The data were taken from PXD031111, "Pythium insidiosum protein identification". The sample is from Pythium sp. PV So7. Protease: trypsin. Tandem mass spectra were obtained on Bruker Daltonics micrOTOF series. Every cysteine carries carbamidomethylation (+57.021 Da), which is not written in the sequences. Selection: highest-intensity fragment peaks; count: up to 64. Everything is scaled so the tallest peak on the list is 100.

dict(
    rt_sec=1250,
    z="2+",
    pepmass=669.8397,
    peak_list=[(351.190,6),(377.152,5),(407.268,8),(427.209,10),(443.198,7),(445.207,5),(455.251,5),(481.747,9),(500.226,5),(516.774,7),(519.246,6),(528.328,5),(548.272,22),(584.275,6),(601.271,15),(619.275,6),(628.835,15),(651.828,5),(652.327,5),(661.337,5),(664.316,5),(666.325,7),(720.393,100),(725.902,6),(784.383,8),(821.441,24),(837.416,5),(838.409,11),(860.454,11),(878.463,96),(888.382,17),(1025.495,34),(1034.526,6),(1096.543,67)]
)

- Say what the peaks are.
  720.39: y6, 878.46: y8, 1096.54: y10, 1025.50: y9, 821.44: y7, 601.27: b6-H2O, 860.45: y8-H2O, 407.27: y3, 443.20: b4-H2O, 619.28: b6, 377.15: int AM(ox)GT, 652.33: b7-CH4SO

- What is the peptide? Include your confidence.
  1. EIAM(ox)GTPSELFK (confident, 99%)

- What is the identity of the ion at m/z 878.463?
  At m/z 878.463: y8, corresponding to the last 8 residues (GTPSELFK), charge 1+.

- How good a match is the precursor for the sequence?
  Compared with the calculated m/z (669.8341), the error amounts to +8.3 ppm.